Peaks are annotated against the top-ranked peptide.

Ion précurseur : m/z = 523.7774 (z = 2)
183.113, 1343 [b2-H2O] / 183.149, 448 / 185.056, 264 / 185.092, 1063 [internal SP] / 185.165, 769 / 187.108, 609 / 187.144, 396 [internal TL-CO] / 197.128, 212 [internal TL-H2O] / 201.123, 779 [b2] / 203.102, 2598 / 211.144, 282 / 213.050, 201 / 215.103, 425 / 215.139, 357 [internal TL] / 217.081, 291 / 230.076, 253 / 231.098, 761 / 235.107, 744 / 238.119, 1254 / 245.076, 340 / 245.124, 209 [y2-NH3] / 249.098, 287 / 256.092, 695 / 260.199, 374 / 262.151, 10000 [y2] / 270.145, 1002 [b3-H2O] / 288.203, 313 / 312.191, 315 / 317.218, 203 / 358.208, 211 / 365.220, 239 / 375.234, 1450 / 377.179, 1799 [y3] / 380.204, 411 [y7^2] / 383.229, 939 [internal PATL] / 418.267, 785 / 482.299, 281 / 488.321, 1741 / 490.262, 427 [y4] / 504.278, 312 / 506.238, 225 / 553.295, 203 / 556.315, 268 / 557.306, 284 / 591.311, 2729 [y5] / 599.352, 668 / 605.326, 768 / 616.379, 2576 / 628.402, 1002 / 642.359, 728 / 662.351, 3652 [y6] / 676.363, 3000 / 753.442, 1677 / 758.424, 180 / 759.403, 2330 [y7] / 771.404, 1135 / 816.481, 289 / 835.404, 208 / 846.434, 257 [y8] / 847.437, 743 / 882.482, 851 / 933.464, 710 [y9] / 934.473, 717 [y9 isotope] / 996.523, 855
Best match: LSSPATLN(+0.98)SR
Estimated probability: 0.99
Monoisotopic mass: 1045.5404 Da
Error: -0.1 ppm
Cleavages seen: 8 of 9
From protein: Trypsin (P00761)
Organism: Sus scrofa
Measured neutral mass: 1045.540 Da

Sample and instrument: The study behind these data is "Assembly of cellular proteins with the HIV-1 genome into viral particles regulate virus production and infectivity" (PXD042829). Organism(s): Homo sapiens. Sample details: strain: SupT1; material: whole-cell lysate; dataset: whole-cell proteome. Enzyme used for proteolysis: trypsin. The mass spectrometer was Q Exactive. Note that fragments of known charge are reported as if singly charged.